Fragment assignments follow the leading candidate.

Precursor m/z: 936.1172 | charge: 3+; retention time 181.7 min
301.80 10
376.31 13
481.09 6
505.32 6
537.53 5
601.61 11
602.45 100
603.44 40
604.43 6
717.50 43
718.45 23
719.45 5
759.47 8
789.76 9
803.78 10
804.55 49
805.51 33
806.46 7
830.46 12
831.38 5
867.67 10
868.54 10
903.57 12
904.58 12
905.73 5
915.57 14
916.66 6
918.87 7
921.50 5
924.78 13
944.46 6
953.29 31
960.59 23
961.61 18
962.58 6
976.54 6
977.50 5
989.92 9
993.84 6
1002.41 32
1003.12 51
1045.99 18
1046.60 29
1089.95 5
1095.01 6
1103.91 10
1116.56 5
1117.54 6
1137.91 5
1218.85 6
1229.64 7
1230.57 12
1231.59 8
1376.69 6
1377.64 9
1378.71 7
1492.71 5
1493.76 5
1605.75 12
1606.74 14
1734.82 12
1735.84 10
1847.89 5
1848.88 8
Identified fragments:
mz,ion
376.31,y_1 +K[TMT6plex]
505.32,y_2 +E
602.45,y_3 +P
301.80,y_3++
717.50,y_4 +D
804.55,y_5 +S
903.57,y_6 +V
960.59,y_7 +G
481.09,y_7++
537.53,y_8++ +I
789.76,y_12++
759.47,b_6
830.46,b_7 +A
944.46,b_8 +N
1116.56,b_10 +GD
1229.64,b_11 +I
1376.69,b_12 +F
867.67,b_15++ +DIE
1002.41,b_18++ +IGV
603.44,y_3 isotope
718.45,y_4 isotope
805.51,y_5 isotope
831.38,b_7 isotope
961.61,y_7 isotope
Putative IDs:
1) EEIEEEANGDIFDIEIGVSDPEK[TMT6plex] | secure, 99%
Modified residues: a TMT 6/10/11-plex tag on K23
Chemical formula: C118[13C]4H189N26[15N]O48
Calculated mass: 2805.3283 Da
Bonds covered: 14 of 22
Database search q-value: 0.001
From protein: Sorting nexin-2 (SNX2, O60749)
Location: 129-151
Protein's organism: Homo sapiens
Order not fixed by the main ion series: E1-E6, G9-D10, D13-E15

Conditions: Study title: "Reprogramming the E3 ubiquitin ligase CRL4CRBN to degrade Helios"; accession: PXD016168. The sample was obtained from Homo sapiens. Sample details: run type: fraction series; strain: Jurkat; material: cells; health: T-cell acute lymphoblastic leukemia cell line; time: 4 hours; tmt channels: vehicle (DMSO) x3, ALV1 1 µM, ALV2 1 µM; fraction: 11. The protein sample was treated with trypsin for digestion. Instrument: Orbitrap Fusion Lumos; fragmentation: CID. Fragment masses are of low resolution, good to about 0.5 m/z.